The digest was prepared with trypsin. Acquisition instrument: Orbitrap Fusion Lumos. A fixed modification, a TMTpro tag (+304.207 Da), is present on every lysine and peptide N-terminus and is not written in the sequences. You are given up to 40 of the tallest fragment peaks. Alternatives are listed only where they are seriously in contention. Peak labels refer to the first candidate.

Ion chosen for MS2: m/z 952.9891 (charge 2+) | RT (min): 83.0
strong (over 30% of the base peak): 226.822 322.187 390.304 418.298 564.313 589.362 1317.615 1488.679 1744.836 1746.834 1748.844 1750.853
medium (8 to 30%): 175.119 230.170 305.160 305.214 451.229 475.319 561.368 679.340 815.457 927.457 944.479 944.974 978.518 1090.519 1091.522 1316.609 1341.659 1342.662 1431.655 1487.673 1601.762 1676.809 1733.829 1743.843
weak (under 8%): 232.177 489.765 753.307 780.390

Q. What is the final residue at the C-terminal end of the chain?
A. R, that is, arginine.

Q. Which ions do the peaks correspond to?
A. y(1) at 175.119; y(2) at 322.187; y(3) at 451.229; y(4) at 564.313; y(5) at 679.340; y(6) at 780.390; y(7) at 927.457; y(8) at 1090.519; y(10) at 1316.609; y(12) at 1487.673; b(1) at 418.298; b(2) at 475.319; b(3) at 589.362; b(5) at 815.457; b(6) at 978.518; b(9) at 1341.659; y(2)-17 at 305.160; a(1) at 390.304; a(3) at 561.368; prec-17(2+) at 944.479; int. PEYFTD at 753.307; intact tag at 305.214; prec-17(2+) M+1 at 944.974; y(8) M+1 at 1091.522

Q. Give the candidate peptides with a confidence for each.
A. IGNPEYFTDIEFR
Chance of being right: 99%
Also possible: none in contention